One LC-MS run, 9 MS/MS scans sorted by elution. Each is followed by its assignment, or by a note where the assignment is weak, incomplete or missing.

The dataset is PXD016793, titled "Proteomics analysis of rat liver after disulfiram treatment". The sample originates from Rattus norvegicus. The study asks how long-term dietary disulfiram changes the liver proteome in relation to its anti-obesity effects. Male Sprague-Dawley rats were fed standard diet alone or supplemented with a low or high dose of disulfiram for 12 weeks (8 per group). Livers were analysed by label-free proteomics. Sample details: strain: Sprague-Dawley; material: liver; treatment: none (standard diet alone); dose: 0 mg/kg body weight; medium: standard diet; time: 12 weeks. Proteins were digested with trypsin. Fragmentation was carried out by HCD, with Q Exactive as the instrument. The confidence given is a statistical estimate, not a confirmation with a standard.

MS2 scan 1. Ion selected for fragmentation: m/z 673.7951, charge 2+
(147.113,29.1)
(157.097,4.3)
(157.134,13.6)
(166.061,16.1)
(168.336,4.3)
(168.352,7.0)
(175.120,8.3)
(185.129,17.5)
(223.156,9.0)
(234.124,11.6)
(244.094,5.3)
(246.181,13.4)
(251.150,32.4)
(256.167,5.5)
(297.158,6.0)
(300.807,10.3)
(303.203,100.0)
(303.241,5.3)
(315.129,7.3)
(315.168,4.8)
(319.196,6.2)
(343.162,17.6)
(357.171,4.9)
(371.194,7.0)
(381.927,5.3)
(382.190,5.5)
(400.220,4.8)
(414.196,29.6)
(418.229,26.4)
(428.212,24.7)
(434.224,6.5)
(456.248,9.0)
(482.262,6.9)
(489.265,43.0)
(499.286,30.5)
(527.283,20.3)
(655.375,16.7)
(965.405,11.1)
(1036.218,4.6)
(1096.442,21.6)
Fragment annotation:
ion	m/z
y1	147.113
y3	319.196
y4	434.224
y9	965.405
y10	1096.442
b2	251.150
b3	382.190
a2	223.156
Possible identities: {"IHMGNC(+57.02)AEN(+0.98)TAK": "moderate, 80%"}

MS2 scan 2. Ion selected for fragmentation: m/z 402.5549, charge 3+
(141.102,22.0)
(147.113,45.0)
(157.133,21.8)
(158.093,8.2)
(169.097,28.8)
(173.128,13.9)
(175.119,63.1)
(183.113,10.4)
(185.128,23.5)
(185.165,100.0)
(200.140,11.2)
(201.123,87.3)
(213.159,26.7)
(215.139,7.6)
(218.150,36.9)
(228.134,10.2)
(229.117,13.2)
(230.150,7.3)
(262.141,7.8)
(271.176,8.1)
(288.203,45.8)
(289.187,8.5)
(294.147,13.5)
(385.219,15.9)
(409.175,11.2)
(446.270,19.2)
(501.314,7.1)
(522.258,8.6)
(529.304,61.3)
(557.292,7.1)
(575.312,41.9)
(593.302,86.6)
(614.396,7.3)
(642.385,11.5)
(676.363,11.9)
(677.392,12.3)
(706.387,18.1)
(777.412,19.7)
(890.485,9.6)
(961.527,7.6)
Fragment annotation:
ion	m/z
y1	147.113
y5	676.363
y6	777.412
y7	890.485
y8	961.527
Possible identities: {"FPALTSEQK(+57.02)K": "very low, 30%", "FPALTSE(+57.02)QKK": "very low, 5%"}
The peaks do not settle the modification site.

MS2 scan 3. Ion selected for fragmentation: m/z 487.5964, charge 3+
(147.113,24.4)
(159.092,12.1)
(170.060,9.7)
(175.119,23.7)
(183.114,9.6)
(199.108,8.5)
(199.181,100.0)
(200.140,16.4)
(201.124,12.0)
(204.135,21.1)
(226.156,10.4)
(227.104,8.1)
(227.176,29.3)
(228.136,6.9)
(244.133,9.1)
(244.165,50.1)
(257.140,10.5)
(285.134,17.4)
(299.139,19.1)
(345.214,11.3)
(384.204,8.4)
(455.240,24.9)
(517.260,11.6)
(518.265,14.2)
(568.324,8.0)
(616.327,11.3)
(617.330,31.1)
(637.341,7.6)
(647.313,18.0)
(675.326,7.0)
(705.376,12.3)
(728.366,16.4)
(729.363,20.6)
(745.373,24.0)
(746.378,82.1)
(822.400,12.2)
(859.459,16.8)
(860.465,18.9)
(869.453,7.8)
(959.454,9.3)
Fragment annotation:
ion	m/z
y1	147.113
y6	705.376
b2	285.134
b3	384.204
b4	455.240
b5	568.324
b6-H2O	637.341
a2	257.140
Possible identities: {"HFVALSTN(+0.98)TDKVK": "moderate, 70%"}

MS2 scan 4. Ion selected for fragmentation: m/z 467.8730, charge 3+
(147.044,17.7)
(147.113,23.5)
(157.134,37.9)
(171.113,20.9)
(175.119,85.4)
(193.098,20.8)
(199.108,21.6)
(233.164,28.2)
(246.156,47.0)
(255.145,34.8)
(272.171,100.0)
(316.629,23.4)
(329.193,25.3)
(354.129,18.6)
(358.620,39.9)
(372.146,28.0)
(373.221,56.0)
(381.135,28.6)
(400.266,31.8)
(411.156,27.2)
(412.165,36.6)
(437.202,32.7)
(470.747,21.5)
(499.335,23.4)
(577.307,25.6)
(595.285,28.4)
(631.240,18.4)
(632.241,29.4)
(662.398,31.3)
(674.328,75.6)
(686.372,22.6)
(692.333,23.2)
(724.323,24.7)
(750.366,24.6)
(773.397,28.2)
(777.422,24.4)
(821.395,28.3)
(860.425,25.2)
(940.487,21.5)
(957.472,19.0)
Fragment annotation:
ion	m/z
y1	175.119
y2	272.171
y3	373.221
y5	577.307
y6	674.328
y7	773.397
y8	860.425
y9	957.472
y2-NH3	255.145
b3-CH4SO	381.135
Possible identities: {"M(+15.99)C(+57.02)HPSVD(-18.01)GFTPR": "high, 85%"}
Theoretical neutral mass: 1400.5965 Da | Cleavages seen: 8 of 11 | Protein's organism: Rattus norvegicus | Residues the ladder does not order: M1-H3, G8-F9

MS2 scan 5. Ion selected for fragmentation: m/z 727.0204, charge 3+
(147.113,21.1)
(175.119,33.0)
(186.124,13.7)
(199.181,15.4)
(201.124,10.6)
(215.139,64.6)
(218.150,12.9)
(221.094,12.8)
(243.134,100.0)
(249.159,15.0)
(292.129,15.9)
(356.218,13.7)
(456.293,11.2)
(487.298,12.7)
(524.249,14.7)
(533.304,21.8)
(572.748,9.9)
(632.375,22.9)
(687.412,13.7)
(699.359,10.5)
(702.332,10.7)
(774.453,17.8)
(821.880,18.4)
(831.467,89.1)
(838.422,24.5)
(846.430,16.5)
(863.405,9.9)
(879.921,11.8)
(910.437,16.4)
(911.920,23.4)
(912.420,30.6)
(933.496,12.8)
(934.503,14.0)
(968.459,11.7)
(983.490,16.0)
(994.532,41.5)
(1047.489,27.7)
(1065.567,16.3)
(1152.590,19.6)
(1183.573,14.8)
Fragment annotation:
ion	m/z
y1	175.119
y4	456.293
y8	1047.489
y8^2	524.249
y11^2	702.332
y14^2	911.920
y15^2	968.459
b2	243.134
b3	356.218
y6-CH4SO	699.359
y7-CH4SO	846.430
y8-CH4SO	983.490
y13-NH3^2	821.880
y14-CH4SO^2	879.921
a2	215.139
int. YQ	292.129
y14^2 M+1	912.420
Possible identities: {"LEIYQQDQIHFM(+15.99)C(+57.02)PLAR as its M+1 isotope": "high, 90%"}
Theoretical neutral mass: 2177.0398 Da | Cleavages seen: 6 of 16 | Protein's organism: Rattus norvegicus | Residues the ladder does not order: L1-E2, Y4-Q6, D7-I9, H10-C13, P14-A16

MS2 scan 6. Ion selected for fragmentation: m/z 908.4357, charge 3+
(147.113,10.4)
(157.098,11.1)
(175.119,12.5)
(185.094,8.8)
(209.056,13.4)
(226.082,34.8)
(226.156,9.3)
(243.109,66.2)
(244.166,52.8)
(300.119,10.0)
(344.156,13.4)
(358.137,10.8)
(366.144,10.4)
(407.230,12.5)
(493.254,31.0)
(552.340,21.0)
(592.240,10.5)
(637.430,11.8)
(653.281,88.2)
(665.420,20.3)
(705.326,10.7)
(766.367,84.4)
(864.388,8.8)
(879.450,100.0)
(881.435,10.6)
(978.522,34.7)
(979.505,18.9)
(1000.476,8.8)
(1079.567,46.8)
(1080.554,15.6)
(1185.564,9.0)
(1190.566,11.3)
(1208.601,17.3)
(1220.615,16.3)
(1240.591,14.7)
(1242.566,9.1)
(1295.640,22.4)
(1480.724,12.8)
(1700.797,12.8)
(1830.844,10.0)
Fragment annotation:
ion	m/z
y1	175.119
y4	493.254
y5	653.281
y6	766.367
y7	879.450
y8	978.522
y9	1079.567
y10	1208.601
y11	1295.640
y13	1480.724
y15	1700.797
y22^2	1240.591
b2	243.109
b3	344.156
b11	1242.566
b2-NH3	226.082
b13-H2O^2	705.326
b16-NH3^2	864.388
Possible identities: {"NQTGLEIHEGYGQSETVLIC(+57.02)GNFR as its M+1 isotope": "very high, 99%"}
Theoretical neutral mass: 2721.2817 Da | Cleavages seen: 13 of 23 | Residues the ladder does not order: N1-Q2, G4-E9, G10-Y11, G12-Q13, G21-F23

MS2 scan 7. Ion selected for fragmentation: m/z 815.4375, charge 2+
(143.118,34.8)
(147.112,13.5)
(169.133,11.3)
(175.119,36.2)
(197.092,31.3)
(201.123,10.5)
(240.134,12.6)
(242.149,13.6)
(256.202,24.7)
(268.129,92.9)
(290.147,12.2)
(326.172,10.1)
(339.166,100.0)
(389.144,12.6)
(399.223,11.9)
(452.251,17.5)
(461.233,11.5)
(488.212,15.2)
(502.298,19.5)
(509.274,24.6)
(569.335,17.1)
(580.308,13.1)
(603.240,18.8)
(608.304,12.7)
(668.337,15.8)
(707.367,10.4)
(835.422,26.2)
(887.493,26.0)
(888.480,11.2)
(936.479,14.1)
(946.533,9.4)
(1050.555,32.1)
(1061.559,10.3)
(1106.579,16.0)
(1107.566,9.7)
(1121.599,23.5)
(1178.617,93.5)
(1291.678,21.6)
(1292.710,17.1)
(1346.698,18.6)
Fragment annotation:
ion	m/z
y1	175.119
y2	290.147
y4	502.298
y8	887.493
y9	1050.555
y10	1121.599
y11	1178.617
b2	197.092
b3	268.129
b4	339.166
b5	452.251
b6	509.274
b7	580.308
a3	240.134
int. AIG	242.149
Possible identities: {"(+27.99)-APAAIGAYSQAVLVDR": "high, 90%"}
Theoretical neutral mass: 1628.8522 Da | Cleavages seen: 10 of 15 | Residues the ladder does not order: A1-P2, S9-V12, L13-V14

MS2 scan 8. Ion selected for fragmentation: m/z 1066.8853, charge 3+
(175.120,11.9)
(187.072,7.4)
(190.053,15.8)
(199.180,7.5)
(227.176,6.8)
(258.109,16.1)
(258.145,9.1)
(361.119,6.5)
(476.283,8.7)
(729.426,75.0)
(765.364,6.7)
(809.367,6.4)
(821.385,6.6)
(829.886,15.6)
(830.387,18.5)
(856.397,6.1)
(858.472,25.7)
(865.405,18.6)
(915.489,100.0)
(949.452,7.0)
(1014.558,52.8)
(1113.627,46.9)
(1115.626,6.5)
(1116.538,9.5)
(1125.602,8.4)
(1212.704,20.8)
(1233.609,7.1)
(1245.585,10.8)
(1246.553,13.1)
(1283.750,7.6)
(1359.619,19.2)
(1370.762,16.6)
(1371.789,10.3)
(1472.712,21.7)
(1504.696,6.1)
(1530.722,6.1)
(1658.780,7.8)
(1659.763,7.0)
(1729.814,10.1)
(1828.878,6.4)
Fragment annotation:
ion	m/z
y1	175.120
y4	476.283
y7	729.426
y8	858.472
y9	915.489
y10	1014.558
y11	1113.627
y12	1212.704
y13	1283.750
y14	1370.762
b2	227.176
b9	1116.538
b10	1245.585
b12	1359.619
b13	1472.712
b14^2	765.364
b15	1658.780
b15^2	829.886
b16	1729.814
b16^2	865.405
b17	1828.878
b16-H2O^2	856.397
b18-H2O^2	949.452
a2	199.180
int. EG	187.072
int. GEA	258.109
int. AVS	258.145
b15^2 M+1	830.387
Possible identities: {"ILTVED(-18.01)HYYEGGIGEAVSAVVVGEPGVTVTR": "low, 45%", "ILT(-18.01)VEDHYYEGGIGEAVSAVVVGEPGVTVTR": "very low, 25%", "ILTVE(-18.01)DHYYEGGIGEAVSAVVVGEPGVTVTR": "very low, 10%"}
The peaks do not settle the modification site.
Protein's organism: Rattus norvegicus

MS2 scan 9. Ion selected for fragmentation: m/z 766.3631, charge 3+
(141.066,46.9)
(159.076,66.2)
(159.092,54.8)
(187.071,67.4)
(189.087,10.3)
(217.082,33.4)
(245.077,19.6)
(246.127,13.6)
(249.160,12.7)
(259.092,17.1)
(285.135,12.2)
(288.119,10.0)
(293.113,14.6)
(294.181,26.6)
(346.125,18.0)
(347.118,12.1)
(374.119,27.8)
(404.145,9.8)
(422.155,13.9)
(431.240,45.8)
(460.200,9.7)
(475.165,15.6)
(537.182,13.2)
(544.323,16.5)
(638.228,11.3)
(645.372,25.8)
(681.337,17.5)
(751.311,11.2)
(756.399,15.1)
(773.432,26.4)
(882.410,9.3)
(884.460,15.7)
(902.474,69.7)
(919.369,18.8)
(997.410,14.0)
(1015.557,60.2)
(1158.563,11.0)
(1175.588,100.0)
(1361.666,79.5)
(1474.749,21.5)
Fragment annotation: no assignments
Possible identities: no reliable match